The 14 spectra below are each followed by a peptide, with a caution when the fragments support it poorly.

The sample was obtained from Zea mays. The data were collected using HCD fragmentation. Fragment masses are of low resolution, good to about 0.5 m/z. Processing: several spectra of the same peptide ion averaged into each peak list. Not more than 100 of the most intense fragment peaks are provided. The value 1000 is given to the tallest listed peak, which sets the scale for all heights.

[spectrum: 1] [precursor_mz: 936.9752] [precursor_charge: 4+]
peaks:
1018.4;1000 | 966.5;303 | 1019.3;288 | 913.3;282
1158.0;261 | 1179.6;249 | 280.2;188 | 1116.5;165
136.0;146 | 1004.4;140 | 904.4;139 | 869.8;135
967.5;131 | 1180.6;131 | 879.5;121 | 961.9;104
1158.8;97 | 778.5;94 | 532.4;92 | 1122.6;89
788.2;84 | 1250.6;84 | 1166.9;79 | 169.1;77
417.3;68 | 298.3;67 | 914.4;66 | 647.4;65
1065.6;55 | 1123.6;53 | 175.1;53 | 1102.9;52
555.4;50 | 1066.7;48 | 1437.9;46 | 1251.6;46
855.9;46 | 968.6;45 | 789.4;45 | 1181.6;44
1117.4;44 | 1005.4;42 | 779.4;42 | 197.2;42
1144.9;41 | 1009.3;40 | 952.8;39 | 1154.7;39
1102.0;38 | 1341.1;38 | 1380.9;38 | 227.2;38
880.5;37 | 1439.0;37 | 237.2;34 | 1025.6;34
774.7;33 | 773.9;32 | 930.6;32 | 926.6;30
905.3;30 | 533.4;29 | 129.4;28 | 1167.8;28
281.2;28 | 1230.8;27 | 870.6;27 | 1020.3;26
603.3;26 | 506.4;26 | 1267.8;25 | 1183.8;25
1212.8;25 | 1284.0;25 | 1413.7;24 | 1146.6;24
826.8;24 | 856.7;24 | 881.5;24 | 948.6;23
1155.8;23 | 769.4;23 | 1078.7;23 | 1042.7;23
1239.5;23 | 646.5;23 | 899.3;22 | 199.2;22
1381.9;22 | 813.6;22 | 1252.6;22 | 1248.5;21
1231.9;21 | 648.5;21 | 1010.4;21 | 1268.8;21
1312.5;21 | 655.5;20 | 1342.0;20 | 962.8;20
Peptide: RLGIDEELVELLGHYSPIPVTYAGGVSTMDDLER, probability 0.99
Mods: none
Order not fixed by the main ion series: R1-D5, E10-L11, P19-V20, L32-E33
Marked peaks: 175.1 -> y1, 417.3 -> y3, 532.4 -> y4, 555.4 -> b5, 647.4 -> y5, 648.5 -> y5 13C, 778.5 -> y6, 779.4 -> y6 13C, 788.2 -> b14^2+, 813.6 -> b7, 869.8 -> b15^2+, 879.5 -> y7, 880.5 -> y7 13C, 913.3 -> b16^2+, 926.6 -> b8, 961.9 -> b17^2+, 966.5 -> y8, 967.5 -> y8 13C, 1004.4 -> y19^2+, 1018.4 -> b18^2+, 1025.6 -> b9, 1065.6 -> y9, 1116.5 -> b20^2+, 1122.6 -> y10, 1123.6 -> y10 13C, 1158.0 -> b21-H2O^2+, 1179.6 -> y11, 1180.6 -> y11 13C, 1250.6 -> y12, 1251.6 -> y12 13C, 1267.8 -> b11, 1268.8 -> b11 13C, 1284.0 -> b23^2+, 1380.9 -> b12, 1381.9 -> b12 13C, 1413.7 -> y13, 1437.9 -> b13, 1439.0 -> b13 13C

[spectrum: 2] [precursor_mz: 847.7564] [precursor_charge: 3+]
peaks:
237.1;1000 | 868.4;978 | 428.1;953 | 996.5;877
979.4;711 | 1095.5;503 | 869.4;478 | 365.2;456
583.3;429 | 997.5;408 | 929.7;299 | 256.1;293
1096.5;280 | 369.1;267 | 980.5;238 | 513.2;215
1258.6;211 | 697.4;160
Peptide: TYYLVSLVDNDYVQGDLFAAFK, probability 0.90
Mods: none
Source protein: Methylenetetrahydrofolate reductase (NADH) 1 (Q9SE94)
Order not fixed by the main ion series: T1-Y3, L4-D11, G15-L17, F18-A19, A20-K22
Marked peaks: 237.1 -> a2, 365.2 -> y3, 428.1 -> b3, 513.2 -> a4, 583.3 -> y5, 868.4 -> y8, 869.4 -> y8 13C, 996.5 -> y9, 997.5 -> y9 13C, 1095.5 -> y10, 1096.5 -> y10 13C, 1258.6 -> y11

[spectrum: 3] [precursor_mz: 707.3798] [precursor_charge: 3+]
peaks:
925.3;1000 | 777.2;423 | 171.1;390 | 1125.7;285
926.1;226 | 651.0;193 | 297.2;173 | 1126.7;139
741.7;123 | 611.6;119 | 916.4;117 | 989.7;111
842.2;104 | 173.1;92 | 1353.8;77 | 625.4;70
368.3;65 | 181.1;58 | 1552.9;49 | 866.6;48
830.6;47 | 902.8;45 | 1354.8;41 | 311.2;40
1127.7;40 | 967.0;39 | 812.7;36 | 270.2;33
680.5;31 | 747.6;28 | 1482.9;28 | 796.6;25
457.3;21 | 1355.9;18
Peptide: VATPAQAQEVHASLRDWLK, probability 0.90
Mods: none
Source protein: Triosephosphate isomerase, cytosolic (P12863)
Order not fixed by the main ion series: V1-A2, P4-Q6, E9-V10, H11-S13, L14-K19
Marked peaks: 171.1 -> b2, 651.0 -> y17^3+, 741.7 -> y12^2+, 777.2 -> y13^2+, 812.7 -> y6-H2O, 830.6 -> y6, 916.4 -> y16-H2O^2+ or y16-NH3^2+, 925.3 -> y16^2+, 1125.7 -> y9, 1126.7 -> y9 13C, 1353.8 -> y11, 1354.8 -> y11 13C, 1552.9 -> y13

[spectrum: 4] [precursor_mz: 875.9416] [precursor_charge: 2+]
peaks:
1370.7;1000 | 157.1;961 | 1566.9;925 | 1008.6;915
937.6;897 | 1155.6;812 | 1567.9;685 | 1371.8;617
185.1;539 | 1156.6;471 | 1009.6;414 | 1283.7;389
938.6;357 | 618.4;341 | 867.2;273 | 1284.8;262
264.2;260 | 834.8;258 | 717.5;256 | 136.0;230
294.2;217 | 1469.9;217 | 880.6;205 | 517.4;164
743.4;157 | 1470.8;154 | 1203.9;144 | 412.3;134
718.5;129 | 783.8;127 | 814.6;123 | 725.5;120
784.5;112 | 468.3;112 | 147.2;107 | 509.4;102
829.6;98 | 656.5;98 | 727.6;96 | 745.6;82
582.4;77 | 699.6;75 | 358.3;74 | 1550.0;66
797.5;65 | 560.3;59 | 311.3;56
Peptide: SPPVSQFAGYVTVNER, probability 0.99
Mods: none
Order not fixed by the main ion series: S1-P2, V13-R16
Marked peaks: 157.1 -> a2, 185.1 -> b2, 264.2 -> b3-H2O, 468.3 -> b5, 517.4 -> y4, 618.4 -> y5, 699.6 -> y6-H2O, 717.5 -> y6, 718.5 -> y6 13C, 725.5 -> b7-H2O, 743.4 -> b7, 783.8 -> y14^2+, 797.5 -> b8-NH3, 814.6 -> b8, 867.2 -> prec-H2O^2+, 880.6 -> y7, 937.6 -> y8, 938.6 -> y8 13C, 1008.6 -> y9, 1009.6 -> y9 13C, 1155.6 -> y10, 1156.6 -> y10 13C, 1283.7 -> y11, 1284.8 -> y11 13C, 1370.7 -> y12, 1371.8 -> y12 13C, 1469.9 -> y13, 1470.8 -> y13 13C, 1550.0 -> y14-NH3, 1566.9 -> y14, 1567.9 -> y14 13C

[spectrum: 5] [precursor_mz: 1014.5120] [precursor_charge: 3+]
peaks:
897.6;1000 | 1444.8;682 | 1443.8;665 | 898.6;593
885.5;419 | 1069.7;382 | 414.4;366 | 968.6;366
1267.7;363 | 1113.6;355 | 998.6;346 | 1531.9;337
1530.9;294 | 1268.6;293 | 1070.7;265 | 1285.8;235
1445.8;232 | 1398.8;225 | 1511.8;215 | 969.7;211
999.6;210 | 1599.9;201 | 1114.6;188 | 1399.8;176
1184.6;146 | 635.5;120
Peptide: RVPDDSSAGIDATLLSPNYTAPEAWGPLK, probability 0.90
Mods: none
Order not fixed by the main ion series: R1-G9, P17-Y19, P22-W25, G26-K29
Marked peaks: 414.4 -> y4, 885.5 -> b9, 897.6 -> y8, 898.6 -> y8 13C, 968.6 -> y9, 969.7 -> y9 13C, 998.6 -> b10, 999.6 -> b10 13C, 1069.7 -> y10, 1070.7 -> y10 13C, 1113.6 -> b11, 1114.6 -> b11 13C, 1184.6 -> b12, 1267.7 -> b13-H2O, 1285.8 -> b13, 1398.8 -> b14, 1399.8 -> b14 13C, 1443.8 -> y13, 1444.8 -> y13 13C, 1511.8 -> b15, 1530.9 -> y14, 1531.9 -> y14 13C

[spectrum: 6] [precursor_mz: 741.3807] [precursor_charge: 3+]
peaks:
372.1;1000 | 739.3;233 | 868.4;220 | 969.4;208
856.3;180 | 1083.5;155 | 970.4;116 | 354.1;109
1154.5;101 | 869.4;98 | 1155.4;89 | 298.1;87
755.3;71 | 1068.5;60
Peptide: VC(cam)NGKPVTIVASQEGFYPAGK, probability 0.90
Mods: carbamidomethylation on C2
Order not fixed by the main ion series: V1-V7, S12-Q13, G15-Y17, P18-K21
Marked peaks: 354.1 -> y4-H2O, 372.1 -> y4, 739.3 -> y7, 755.3 -> b7, 856.3 -> b8, 868.4 -> y8, 869.4 -> y8 13C, 969.4 -> b9, 970.4 -> b9 13C, 1068.5 -> b10, 1083.5 -> y10, 1154.5 -> y11, 1155.4 -> y11 13C

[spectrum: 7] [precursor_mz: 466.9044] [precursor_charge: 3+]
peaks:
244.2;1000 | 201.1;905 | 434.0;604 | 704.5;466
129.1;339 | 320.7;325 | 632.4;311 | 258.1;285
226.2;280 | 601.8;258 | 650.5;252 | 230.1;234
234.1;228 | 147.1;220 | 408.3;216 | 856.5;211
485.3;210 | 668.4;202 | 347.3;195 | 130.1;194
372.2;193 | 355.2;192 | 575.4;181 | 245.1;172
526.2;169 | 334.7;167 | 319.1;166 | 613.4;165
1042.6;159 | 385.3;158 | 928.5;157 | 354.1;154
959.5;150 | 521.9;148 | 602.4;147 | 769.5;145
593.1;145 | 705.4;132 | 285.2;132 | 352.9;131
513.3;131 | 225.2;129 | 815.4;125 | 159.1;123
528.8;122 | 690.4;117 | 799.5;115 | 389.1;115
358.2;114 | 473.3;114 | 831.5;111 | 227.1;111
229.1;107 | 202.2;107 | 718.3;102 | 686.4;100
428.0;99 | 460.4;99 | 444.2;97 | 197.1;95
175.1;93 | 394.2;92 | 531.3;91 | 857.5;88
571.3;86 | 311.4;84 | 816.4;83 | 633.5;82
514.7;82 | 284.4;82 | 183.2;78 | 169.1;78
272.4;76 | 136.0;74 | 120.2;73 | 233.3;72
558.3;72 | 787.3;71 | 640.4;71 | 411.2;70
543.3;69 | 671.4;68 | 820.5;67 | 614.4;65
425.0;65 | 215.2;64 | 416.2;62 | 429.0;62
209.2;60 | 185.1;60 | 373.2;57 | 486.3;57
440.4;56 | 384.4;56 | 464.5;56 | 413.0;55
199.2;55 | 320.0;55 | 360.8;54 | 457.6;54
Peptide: VPC(cam)WSHFLQPK, probability 0.99
Mods: carbamidomethylation on C3
Order not fixed by the main ion series: none
Marked peaks: 129.1 -> y1-H2O, 147.1 -> y1, 159.1 -> W immonium, 169.1 -> a2, 197.1 -> b2, 226.2 -> y2-H2O, 244.2 -> y2, 355.2 -> y3-NH3, 372.2 -> y3, 373.2 -> y3 13C, 385.3 -> y6^2+, 434.0 -> y10^3+, 485.3 -> y4, 486.3 -> y4 13C, 521.9 -> y8^2+, 543.3 -> b4, 601.8 -> y9^2+, 632.4 -> y5, 633.5 -> y5 13C, 650.5 -> y10^2+, 769.5 -> y6, 856.5 -> y7, 857.5 -> y7 13C, 1042.6 -> y8

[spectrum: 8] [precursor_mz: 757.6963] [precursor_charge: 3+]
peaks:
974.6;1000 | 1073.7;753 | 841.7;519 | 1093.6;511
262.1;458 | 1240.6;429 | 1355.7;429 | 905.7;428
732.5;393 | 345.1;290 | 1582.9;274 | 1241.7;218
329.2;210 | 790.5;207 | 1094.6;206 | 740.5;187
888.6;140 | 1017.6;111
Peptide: TC(cam)TVQVNLDFSSEQDMIRK, probability 0.90
Mods: carbamidomethylation on C2
Order not fixed by the main ion series: T1-C2, T3-V4, N7-L8, S11-E13, Q14-K19
Marked peaks: 262.1 -> b2, 345.1 -> b3-H2O, 732.5 -> b13-H2O^2+, 790.5 -> y6, 841.7 -> y14^2+, 888.6 -> a8, 905.7 -> y15^2+, 1093.6 -> y9, 1094.6 -> y9 13C, 1240.6 -> y10, 1241.7 -> y10 13C, 1355.7 -> y11, 1582.9 -> y13

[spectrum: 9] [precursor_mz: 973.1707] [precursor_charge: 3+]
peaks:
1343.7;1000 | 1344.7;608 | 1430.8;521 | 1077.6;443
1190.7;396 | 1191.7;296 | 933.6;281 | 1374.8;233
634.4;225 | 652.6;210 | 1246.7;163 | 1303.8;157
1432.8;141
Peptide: SYVDKPNC(cam)IILAISPANQDIATSDAIK, probability 0.90
Mods: carbamidomethylation on C8
Order not fixed by the main ion series: S1-I9, A16-Q18, D19-A21, T22-K27
Marked peaks: 634.4 -> y6, 652.6 -> b11^2+, 933.6 -> y9, 1077.6 -> b9, 1190.7 -> b10, 1191.7 -> b10 13C, 1246.7 -> y12, 1303.8 -> b11, 1343.7 -> y13, 1344.7 -> y13 13C, 1374.8 -> b12, 1430.8 -> y14

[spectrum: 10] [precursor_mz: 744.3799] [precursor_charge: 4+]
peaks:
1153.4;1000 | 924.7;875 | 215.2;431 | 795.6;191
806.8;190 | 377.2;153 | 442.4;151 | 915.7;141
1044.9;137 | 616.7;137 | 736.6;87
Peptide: TVLEGGITDQIHMAELITQDRDFFPK, probability 0.60
Marked peaks: 616.7 -> y15^3+, 806.8 -> y20^3+, 915.7 -> y15-H2O^2+, 924.7 -> y15^2+, 1044.9 -> y17^2+, 1153.4 -> y9 or y19^2+

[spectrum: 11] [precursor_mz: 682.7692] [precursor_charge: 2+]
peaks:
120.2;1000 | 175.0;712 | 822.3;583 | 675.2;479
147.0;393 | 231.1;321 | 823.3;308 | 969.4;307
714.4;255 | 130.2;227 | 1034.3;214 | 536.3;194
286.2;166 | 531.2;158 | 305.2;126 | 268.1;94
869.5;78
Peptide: SDEFFNM(ox)DDTK, probability 0.60
Marked peaks: 120.2 -> F immonium, 130.2 -> y1-NH3, 147.0 -> y1, 175.0 -> a2, 231.1 -> y2-NH3

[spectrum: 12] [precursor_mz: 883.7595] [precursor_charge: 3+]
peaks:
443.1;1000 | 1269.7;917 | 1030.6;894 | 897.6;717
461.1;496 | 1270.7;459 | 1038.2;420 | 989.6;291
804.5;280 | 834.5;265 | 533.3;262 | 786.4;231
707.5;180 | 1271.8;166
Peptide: SDSEASPPPTPAAATPAAPVETSPSSAR, probability 0.60
Marked peaks: 834.5 -> y8, 1030.6 -> y10, 1269.7 -> y13, 1270.7 -> y13 13C

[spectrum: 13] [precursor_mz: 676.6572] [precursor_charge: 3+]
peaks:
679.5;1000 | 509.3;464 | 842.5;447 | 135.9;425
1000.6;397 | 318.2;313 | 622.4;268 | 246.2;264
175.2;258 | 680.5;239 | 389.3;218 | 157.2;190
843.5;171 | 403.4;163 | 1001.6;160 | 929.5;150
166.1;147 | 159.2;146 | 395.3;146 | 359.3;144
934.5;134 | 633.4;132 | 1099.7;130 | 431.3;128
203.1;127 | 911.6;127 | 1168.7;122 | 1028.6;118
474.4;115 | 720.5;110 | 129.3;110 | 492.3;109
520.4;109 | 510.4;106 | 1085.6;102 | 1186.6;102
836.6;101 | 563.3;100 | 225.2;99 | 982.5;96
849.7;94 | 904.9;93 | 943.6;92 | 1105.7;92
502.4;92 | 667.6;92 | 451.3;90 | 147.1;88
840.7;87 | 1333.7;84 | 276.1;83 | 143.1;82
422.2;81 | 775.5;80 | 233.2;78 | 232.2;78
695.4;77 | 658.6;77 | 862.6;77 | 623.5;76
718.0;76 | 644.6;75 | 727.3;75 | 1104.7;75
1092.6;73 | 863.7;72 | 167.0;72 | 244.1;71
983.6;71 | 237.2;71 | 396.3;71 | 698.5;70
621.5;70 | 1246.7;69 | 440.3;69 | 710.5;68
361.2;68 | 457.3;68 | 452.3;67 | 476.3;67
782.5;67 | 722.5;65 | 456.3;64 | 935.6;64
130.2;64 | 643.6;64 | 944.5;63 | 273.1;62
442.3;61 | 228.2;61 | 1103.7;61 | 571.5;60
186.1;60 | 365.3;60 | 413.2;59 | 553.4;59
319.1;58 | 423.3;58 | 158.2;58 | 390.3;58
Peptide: SDQGGIHSFVGTYGINYGR, probability 0.99
Mods: none
Order not fixed by the main ion series: S1-D2, G4-H7
Marked peaks: 135.9 -> Y immonium, 157.2 -> y1-H2O, 175.2 -> y1, 203.1 -> b2, 232.2 -> y2, 395.3 -> y3, 456.3 -> b9-H2O^2+, 509.3 -> y4, 510.4 -> y4 13C, 622.4 -> y5, 623.5 -> y5 13C, 667.6 -> y12^2+, 679.5 -> y6, 680.5 -> y6 13C, 782.5 -> b8, 842.5 -> y7, 843.5 -> y7 13C, 849.7 -> y16^2+, 929.5 -> b9, 943.6 -> y8, 944.5 -> y8 13C, 982.5 -> y9-H2O, 983.6 -> y9-H2O 13C, 1000.6 -> y9, 1001.6 -> y9 13C, 1028.6 -> b10, 1085.6 -> b11, 1099.7 -> y10, 1186.6 -> b12, 1246.7 -> y11, 1333.7 -> y12

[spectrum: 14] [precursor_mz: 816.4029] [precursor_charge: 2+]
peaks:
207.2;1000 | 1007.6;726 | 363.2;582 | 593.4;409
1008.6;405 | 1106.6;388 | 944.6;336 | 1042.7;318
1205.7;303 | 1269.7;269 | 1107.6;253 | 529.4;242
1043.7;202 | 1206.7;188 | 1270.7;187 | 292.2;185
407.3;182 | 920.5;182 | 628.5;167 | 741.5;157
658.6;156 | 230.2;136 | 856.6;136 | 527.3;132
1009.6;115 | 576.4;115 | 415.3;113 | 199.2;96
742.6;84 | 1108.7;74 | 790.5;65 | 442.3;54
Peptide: SFQYVSDLVEGLM(ox)K, probability 0.90
Mods: oxidation on M13
Order not fixed by the main ion series: S1-Q3, D7-V9, E10-G11, L12-K14
Marked peaks: 207.2 -> a2, 363.2 -> b3, 407.3 -> y3, 576.4 -> y5-NH3, 593.4 -> y5, 920.5 -> y8, 1007.6 -> y9, 1008.6 -> y9 13C, 1106.6 -> y10, 1107.6 -> y10 13C, 1269.7 -> y11, 1270.7 -> y11 13C